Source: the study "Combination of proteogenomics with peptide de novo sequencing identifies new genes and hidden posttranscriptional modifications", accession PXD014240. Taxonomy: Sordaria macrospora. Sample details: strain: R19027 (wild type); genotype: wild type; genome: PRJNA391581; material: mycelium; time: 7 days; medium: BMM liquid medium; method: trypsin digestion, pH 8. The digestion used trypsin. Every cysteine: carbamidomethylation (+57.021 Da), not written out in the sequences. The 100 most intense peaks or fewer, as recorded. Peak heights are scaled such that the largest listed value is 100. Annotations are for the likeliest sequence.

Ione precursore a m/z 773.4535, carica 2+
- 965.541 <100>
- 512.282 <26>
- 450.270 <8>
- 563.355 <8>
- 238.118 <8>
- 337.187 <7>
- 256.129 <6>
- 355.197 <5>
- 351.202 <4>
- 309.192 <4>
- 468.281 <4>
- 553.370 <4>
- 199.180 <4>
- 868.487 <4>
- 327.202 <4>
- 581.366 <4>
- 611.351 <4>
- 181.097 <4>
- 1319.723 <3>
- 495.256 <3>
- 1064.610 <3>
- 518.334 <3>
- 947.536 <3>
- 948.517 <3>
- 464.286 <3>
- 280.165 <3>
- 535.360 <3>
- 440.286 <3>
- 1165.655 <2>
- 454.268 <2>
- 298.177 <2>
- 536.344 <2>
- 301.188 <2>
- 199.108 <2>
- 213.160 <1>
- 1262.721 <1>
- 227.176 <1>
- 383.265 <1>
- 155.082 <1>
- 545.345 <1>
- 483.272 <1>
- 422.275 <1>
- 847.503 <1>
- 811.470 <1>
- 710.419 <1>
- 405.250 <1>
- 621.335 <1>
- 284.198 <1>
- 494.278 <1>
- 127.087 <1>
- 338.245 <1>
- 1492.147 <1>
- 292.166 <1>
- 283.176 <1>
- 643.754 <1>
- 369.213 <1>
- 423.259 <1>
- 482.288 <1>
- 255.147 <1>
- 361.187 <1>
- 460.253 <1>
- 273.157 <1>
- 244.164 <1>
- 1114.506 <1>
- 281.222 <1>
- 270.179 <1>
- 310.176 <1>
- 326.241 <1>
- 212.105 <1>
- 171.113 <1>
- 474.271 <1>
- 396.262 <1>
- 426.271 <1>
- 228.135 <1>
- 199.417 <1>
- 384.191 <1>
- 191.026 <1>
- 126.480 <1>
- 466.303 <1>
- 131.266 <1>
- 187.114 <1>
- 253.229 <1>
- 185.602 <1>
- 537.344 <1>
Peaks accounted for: y2 +PK at 244.164, y3 +G at 301.188, y5 +PN at 512.282, y6 +V at 611.351, y7 +V at 710.419, y8 +T at 811.470, y9 +G at 868.487, y10 +P at 965.541, y10++ at 483.272, y11 +V at 1064.610, y12 +T at 1165.655, y13 +P at 1262.721, y14 +G at 1319.723, b2 +LL at 227.176, b3 +G at 284.198, b6 +PTV at 581.366, y3-H2O at 283.176, y5-NH3 at 495.256, y10-H2O at 947.536, y10-NH3 at 948.517, y10-H2O++ at 474.271, b5-H2O at 464.286, b6-H2O at 563.355, a2 at 199.180, a6 at 553.370, GP-CO internal at 127.087, GP internal at 155.082, LG internal at 171.113, PT-H2O internal at 181.097, PT internal at 199.108, PN internal at 212.105, GPT-H2O internal at 238.118, GPT internal at 256.129, PTV-H2O internal at 280.165, PTV internal at 298.177, GPTV internal at 355.197, LGPT internal at 369.213, PGTVV internal at 454.268
Leading candidate: LLGPTVPGTVVPNGPK
Match confidence: 0.99
Alternative assignments: -
Molecular formula: C71H120N18O20 | Precursor mass error: -0.1 ppm | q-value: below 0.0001 | Protein match: 2-methylcitrate dehydratase (SMACR_01359, A0A8S8ZW27) | Protein positions: 129-144 | Stretches of unproven order: P12-N13, P15-K16